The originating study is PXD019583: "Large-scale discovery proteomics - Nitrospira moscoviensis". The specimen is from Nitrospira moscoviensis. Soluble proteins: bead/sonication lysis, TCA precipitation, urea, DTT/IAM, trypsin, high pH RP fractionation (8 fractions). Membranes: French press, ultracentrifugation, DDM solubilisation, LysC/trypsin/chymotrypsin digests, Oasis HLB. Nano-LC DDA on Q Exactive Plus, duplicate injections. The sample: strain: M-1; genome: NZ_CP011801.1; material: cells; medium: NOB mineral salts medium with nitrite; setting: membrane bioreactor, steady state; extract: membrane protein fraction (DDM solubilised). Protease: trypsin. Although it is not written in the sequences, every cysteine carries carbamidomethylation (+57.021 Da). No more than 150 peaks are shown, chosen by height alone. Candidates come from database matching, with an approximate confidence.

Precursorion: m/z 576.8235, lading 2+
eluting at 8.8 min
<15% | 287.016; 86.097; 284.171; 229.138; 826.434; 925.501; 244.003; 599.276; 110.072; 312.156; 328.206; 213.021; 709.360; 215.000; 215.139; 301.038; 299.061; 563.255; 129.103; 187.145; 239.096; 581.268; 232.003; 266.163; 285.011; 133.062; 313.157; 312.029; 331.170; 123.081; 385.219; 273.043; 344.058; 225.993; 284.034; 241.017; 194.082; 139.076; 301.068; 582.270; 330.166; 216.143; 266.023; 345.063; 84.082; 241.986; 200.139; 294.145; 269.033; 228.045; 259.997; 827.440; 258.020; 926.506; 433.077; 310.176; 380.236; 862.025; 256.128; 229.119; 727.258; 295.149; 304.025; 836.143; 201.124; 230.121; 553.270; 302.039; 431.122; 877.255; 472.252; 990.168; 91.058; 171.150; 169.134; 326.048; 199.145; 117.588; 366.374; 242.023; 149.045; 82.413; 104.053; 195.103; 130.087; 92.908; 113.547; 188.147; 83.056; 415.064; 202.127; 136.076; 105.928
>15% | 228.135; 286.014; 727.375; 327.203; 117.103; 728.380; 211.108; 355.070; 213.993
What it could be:
1. VQVVPGTSTHK | 99%
Precursor mass error: +2.2 ppm
Intensity explained: 42%
Backbone bonds with an ion: 6 of 10
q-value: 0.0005
Protein match: Uncharacterized protein (NITMOv2_3785, A0A0K2GGW2)
Position in protein: 50-60
Protein's organism: Nitrospira moscoviensis
Neutral mass: 1151.632 Da
Order taken from the database: V1-Q2, P5-T7, H10-K11
Fragment annotation:
ion	m/z
immonium K-NH3	84.082
immonium H	110.072
y1-H2O	129.103
y1-NH3	130.087
a2	200.139
b2-NH3	211.108
b2	228.135
b2 isotope	229.138
int PGT	256.128
y2-H2O	266.163
y2	284.171
b3-NH3	310.176
b3	327.203
b3 isotope	328.206
y3	385.219
y4	472.252
int PGTSTH	581.268
int PGTSTH isotope	582.270
y7-H2O	709.360
y7	727.375
y7 isotope	728.380
y8	826.434
y8 isotope	827.440